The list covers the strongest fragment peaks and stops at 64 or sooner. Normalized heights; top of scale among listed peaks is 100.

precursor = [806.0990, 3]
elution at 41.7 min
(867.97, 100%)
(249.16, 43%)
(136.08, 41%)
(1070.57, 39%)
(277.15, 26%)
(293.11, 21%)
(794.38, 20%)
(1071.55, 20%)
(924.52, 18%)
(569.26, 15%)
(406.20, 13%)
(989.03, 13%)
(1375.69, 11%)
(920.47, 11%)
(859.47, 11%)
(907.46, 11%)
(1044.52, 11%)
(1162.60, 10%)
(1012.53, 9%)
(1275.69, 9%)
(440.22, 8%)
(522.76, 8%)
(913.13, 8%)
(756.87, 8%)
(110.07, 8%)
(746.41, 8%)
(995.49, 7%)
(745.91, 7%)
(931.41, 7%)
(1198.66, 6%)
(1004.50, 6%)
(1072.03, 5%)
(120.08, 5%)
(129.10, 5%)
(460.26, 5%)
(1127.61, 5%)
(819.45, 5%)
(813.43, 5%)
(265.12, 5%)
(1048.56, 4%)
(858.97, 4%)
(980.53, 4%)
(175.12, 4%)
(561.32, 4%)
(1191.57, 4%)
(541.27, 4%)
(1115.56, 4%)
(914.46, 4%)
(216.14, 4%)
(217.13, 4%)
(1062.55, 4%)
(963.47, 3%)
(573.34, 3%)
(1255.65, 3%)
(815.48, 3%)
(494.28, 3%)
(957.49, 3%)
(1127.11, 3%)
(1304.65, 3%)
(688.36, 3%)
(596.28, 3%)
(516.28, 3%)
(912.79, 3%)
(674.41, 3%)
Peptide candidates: {"YLYEIPFSKLNKDMLWVTR": "99%"}
Modified residues: none
Theoretical neutral mass: 2415.2661 Da
Bonds covered: 14 of 18
Source protein: Zinc-dependent metalloprotease (Celly_1656, F0RAS4)
Precursor neutral mass: 2415.275 Da
Order not shown by the fragments: S8-K9, D13-M14, W16-T18
Assigned peaks:
mz,ion
120.08,imm. F
136.08,imm. Y
175.12,y1
216.14,int. SK
249.16,a2
265.12,int. YE-CO
277.15,b2
293.11,int. YE
406.20,int. LYE
440.22,b3
460.26,int. PFSK
541.27,a4
561.32,y4
569.26,b4
573.34,int. PFSKL
674.41,y5
745.91,y12^2
746.41,y12^2 13C
819.45,y13^2
858.97,y14-H2O^2
859.47,y14-NH3^2
867.97,y14^2
920.47,y7
924.52,y15^2
980.53,y16-NH3^2
989.03,y16^2
995.49,b8-H2O
1012.53,b16-H2O^2
1048.56,y8
1062.55,b17-NH3^2
1070.57,y17^2
1127.11,y18^2
1127.61,y18^2 13C
1162.60,y9
1275.69,y10

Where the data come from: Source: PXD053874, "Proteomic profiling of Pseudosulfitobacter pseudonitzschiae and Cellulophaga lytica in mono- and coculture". The study's record names Cellulophaga lytica and Pseudosulfitobacter pseudonitzschiae. The enzyme used for digestion was trypsin. Which instrument and fragmentation? Orbitrap Exploris 480 and HCD.